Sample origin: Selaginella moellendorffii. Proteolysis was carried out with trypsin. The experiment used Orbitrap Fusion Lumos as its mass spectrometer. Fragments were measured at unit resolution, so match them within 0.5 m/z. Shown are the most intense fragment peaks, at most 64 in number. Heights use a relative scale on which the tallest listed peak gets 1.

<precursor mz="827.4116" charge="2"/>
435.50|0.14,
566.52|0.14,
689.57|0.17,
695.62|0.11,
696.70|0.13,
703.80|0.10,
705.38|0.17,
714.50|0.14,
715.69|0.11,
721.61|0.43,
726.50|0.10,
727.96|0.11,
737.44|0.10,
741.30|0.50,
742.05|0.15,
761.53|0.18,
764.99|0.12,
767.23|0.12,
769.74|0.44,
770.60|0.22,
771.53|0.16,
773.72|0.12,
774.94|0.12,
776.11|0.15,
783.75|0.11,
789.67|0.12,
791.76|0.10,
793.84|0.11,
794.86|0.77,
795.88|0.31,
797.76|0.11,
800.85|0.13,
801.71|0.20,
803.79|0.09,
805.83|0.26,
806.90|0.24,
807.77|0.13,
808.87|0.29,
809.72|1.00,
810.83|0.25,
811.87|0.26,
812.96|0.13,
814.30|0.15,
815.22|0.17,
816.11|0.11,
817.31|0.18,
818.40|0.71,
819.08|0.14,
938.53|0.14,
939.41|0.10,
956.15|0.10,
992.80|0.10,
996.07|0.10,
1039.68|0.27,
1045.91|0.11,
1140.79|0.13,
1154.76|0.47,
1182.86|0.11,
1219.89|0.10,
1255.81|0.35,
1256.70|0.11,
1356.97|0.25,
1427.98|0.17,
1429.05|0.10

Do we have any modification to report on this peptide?
Modifications to report: none.

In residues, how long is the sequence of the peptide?
Number of residues: 14.

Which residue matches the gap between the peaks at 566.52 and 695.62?
The gap comes to 129.10. The residue that fits is glutamate (E), residue mass 129.04.

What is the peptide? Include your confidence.
LLATTDTENEMFIR
Certainty: very strong

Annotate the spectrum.
809.72 is y(6); 818.40 is prec-18^2+; 1154.76 is y(9); 1255.81 is y(10); 1039.68 is y(8); 1356.97 is y(11); 810.83 is y(6) isotope; 1427.98 is y(12); 566.52 is y(4); 435.50 is y(3); 938.53 is y(7); 695.62 is y(5); 1256.70 is y(10) isotope; 1219.89 is b(11); 1429.05 is y(12) isotope; 939.41 is y(7) isotope

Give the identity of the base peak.
m/z 809.72 is y(6): the last 6 residues (NEMFIR), charge 1+.

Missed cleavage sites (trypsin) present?
None were missed.

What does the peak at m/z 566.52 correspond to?
The peak at m/z 566.52 is y(4): the last 4 residues (MFIR), charge 1+.

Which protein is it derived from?
ATP-binding cassette transporter (SmABCG26, D8RL86), residues 87 to 100; it is shared, with other genes numbering 9.